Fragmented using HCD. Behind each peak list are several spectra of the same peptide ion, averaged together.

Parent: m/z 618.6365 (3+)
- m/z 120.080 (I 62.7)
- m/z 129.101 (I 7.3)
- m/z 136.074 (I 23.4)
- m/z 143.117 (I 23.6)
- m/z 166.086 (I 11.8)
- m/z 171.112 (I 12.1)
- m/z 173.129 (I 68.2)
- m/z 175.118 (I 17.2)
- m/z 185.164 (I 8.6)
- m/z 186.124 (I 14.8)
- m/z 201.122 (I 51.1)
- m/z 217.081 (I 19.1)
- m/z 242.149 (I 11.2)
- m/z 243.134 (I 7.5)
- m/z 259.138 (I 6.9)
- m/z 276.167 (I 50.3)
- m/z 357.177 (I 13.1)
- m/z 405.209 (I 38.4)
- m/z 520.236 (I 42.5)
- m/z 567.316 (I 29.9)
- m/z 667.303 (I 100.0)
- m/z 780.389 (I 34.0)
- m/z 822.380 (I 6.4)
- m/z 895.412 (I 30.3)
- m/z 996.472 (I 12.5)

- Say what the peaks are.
  175.12 y1+, 276.17 y2+, 405.21 y3+, 520.24 y4+, 667.30 y5+, 780.39 y6+, 895.41 y7+, 996.47 y8+, 201.12 b2+, 259.14 y2-NH3+, 173.13 a2+, 143.12 internal GI-CO, 171.11 internal GI, 217.08 internal TD, 242.15 internal LQ, 357.18 internal LQD, 120.08 imm. F

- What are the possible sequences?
  SILQDMGITDIFDETR (prob. 99%)

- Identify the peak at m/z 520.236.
  m/z 520.236, ion y4+, the last 4 residues (DETR), charge 1+.

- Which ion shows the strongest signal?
  The signal at m/z 667.303 corresponds to y5+, namely the last 5 residues (FDETR), charge 1+.